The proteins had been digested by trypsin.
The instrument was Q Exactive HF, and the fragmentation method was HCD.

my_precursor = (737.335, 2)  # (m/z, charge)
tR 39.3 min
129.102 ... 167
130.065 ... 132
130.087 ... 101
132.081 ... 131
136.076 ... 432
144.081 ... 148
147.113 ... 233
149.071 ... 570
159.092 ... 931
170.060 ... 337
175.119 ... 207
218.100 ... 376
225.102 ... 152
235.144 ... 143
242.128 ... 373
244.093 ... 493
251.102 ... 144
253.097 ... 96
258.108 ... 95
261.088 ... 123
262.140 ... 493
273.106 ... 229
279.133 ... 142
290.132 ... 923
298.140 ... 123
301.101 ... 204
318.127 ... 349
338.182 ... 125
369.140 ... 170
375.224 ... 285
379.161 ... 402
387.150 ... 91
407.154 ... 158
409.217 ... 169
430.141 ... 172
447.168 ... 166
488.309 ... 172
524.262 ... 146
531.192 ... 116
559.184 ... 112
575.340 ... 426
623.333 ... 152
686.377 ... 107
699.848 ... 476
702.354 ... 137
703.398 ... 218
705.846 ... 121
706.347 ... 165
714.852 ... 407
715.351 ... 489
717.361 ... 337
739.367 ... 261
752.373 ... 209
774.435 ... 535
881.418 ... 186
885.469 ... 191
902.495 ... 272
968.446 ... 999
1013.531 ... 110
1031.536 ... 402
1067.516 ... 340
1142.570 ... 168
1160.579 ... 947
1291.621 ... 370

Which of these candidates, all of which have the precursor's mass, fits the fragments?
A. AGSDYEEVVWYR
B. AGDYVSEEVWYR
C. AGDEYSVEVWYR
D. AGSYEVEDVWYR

The answer is B.

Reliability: 99%
Fragment assignments: 136.076 is Imm-Y | 159.092 is Imm-W | 175.119 is y1 | 244.093 is b3 | 338.182 is y2 | 379.161 is a4 | 407.154 is b4 | 524.262 is y3 | 623.333 is y4 | 752.373 is y5 | 881.418 is y6 | 968.446 is y7 | 1067.516 is y8